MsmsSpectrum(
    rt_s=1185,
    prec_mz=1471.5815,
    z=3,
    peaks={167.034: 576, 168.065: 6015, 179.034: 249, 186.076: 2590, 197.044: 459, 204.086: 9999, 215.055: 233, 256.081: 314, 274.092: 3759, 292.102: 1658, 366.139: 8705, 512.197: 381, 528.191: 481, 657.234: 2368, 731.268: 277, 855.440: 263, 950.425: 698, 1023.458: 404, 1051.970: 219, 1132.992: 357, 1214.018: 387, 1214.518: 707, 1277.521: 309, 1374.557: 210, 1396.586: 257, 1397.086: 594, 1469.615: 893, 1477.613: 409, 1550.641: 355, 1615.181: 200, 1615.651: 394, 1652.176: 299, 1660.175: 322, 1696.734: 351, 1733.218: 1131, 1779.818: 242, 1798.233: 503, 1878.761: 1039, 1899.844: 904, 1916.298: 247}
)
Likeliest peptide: no reliable match

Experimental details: Proteins were proteolysed with trypsin. Fragmentation was done with HCD.